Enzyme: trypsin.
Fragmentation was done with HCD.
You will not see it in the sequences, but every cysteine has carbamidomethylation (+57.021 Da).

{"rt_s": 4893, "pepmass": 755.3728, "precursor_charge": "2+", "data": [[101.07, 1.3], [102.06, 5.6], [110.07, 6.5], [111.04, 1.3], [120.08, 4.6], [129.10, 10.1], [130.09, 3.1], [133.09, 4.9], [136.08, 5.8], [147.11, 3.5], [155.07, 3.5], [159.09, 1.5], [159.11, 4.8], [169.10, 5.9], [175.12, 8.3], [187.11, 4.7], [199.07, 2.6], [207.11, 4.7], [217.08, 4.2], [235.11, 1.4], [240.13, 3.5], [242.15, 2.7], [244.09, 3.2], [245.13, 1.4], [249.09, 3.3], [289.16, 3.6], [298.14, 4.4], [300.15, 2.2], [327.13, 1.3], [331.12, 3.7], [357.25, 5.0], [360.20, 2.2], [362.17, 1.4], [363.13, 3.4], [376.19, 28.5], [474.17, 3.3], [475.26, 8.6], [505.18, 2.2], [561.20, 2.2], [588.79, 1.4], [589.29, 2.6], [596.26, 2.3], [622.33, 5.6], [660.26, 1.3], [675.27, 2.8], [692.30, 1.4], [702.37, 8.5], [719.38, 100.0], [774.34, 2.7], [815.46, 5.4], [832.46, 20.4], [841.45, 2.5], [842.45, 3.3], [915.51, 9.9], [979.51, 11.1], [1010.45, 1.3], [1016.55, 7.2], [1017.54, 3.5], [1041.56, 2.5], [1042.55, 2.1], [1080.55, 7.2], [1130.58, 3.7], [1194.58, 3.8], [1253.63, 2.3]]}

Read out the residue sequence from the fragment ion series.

The precursor has m/z 755.3728 and charge 2+, which gives a neutral mass of 1508.731 Da.

y series, C-terminal end first, starting from the mass of water plus a proton (19.018):
y1 175.12: +156.10 = R
y2 289.16: +114.04 = N
y3 376.19: +87.03 = S
y4 475.26: +99.07 = V
y5 622.33: +147.07 = F
y6 719.38: +97.05 = P
y7 832.46: +113.08 = L/I
y8 979.51: +147.05 = M(+15.99)
y9 1080.55: +101.04 = T
Subtracting the last y ion from MH+: 429.19 = unidentified residues

Partial sequence: <gap 429.19>TM(ox)LPFVSNR. Read L as L or I.

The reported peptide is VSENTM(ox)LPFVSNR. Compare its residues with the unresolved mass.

429.19: VSEN, 429.186 by calculation
Calculated mass 1508.729 Da; observed 1508.731 Da.

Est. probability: 0.99
Peak annotations: y6 at 719.38; y3 at 376.19; y7 at 832.46; y8 at 979.51; y8-CH4SO at 915.51; y4 at 475.26; y1 at 175.12; y9-CH4SO at 1016.55; y9 at 1080.55; b2-H2O at 169.10; imm. E at 102.06; y5 at 622.33; a2 at 159.11; b2 at 187.11; imm. F at 120.08; b3-H2O at 298.14; int(SE) at 217.08; int(SEN) at 331.12; y2 at 289.16; int(NTM(ox)) at 363.13; int(TM(ox)) at 249.09; int(EN) at 244.09; b7-NH3 at 774.34; int(SE-H2O) at 199.07; y10-NH3^2 at 589.29; y6^2 at 360.20; y10-H2O^2 at 588.79; int(TM(ox)L) at 362.17; int(PF) at 245.13; b6-H2O at 660.26